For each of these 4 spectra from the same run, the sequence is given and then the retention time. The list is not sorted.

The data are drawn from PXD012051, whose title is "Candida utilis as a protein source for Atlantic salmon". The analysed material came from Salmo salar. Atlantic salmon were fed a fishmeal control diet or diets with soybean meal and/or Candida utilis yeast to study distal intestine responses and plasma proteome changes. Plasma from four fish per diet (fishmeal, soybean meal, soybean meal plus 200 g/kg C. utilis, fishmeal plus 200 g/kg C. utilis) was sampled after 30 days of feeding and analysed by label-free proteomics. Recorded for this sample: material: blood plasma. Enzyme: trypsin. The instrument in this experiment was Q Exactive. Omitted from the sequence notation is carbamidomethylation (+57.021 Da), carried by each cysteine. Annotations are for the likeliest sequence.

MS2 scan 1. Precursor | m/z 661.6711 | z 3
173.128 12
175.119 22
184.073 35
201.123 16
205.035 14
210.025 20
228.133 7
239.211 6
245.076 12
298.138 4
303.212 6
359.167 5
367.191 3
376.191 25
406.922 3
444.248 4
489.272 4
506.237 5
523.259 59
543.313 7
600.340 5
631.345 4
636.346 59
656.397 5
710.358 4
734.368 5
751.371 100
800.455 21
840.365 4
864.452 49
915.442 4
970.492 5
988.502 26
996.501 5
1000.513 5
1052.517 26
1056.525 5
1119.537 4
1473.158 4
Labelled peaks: 175.119 y1 +R, 376.191 y3 +SN, 523.259 y4 +F, 636.346 y5 +I, 751.371 y6 +D, 864.452 y7 +L, 1052.517 y9 +GM, 201.123 b2 +SL, 444.248 b4 +KD, 543.313 b5 +V, 656.397 b6 +L, 800.455 b8 +SG, 988.502 b10 +MG, 1119.537 b11 +M, 359.167 y3-NH3, 506.237 y4-NH3, 367.191 y6-H2O 2+, 970.492 b10-H2O, 173.128 a2, 489.272 int(LDIF)
Interpretation: SLKDVLSGMGMLDIFSNR [0.99]
Eluted at 135.2 min

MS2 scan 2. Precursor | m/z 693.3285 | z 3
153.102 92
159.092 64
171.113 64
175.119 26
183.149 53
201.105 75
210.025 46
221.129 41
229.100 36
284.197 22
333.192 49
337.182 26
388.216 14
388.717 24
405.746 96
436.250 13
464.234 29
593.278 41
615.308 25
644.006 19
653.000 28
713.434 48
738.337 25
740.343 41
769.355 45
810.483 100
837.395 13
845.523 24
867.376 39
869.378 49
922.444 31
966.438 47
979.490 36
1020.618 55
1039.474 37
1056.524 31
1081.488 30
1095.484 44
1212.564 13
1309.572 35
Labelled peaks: 333.192 y2 +WK, 464.234 y3 +M, 593.278 y4 +E, 740.343 y5 +F, 869.378 y6 +E, 738.337 b6, 867.376 b7 +E, 966.438 b8 +V, 1081.488 b9 +D, 979.490 y7-H2O, 1095.484 y8-NH3, 1039.474 precursor 2+, 159.092 imm W
Interpretation: PRPEEEEVDKEFEMWK [0.90]
Eluted at 104.4 min

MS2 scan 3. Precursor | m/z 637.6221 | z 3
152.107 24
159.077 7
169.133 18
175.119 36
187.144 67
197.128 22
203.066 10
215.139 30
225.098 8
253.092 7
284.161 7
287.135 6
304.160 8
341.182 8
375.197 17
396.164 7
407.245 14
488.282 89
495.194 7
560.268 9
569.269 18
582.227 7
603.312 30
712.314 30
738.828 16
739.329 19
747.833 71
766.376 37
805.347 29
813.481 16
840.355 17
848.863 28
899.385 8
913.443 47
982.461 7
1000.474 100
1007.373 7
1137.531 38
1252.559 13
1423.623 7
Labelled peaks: 175.119 y1 +R, 304.160 y2 +E, 375.197 y3 +A, 488.282 y4 +L, 603.312 y5 +D, 766.376 y6 +Y, 913.443 y7 +F, 1000.474 y8 +S, 1137.531 y9 +H, 569.269 y9 2+, 1252.559 y10 +D, 1423.623 y12 +GN, 712.314 y12 2+, 747.833 y13 2+ +A, 805.347 y14 2+ +N[Deamidated], 848.863 y15 2+ +S, 899.385 y16 2+ +T, 215.139 b2 +LT, 287.135 y2-NH3, 982.461 y8-H2O, 560.268 y9-H2O 2+, 738.828 y13-H2O 2+, 840.355 y15-NH3 2+, 197.128 b2-H2O, 284.161 b3-H2O, 187.144 a2, 203.066 int(SN[Deamidated]), 225.098 int(HS), 253.092 int(DH), 739.329 y13-H2O 2+ iso1
Interpretation: LTSN[Deamidated]AGNDHSFYDLAER [0.99]
Eluted at 68.1 min

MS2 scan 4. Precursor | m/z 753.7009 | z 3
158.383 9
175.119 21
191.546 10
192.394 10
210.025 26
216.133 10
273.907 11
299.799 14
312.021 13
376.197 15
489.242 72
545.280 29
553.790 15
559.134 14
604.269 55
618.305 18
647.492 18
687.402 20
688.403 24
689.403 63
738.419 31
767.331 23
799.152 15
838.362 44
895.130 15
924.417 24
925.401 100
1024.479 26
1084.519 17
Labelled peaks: 175.119 y1 +R, 489.242 y4 +NAE, 604.269 y5 +N[Deamidated], 767.331 y6 +Y, 838.362 y7 +A, 925.401 y8 +S, 1024.479 y9 +V, 216.133 b2 +SK, 376.197 b7 2+, 553.790 b10 2+ +LNQ, 618.305 b11 2+ +E, 545.280 b10-NH3 2+
Interpretation: SKVNNHALNQEVSAYN[Deamidated]NAER [0.95]
Eluted at 33.6 min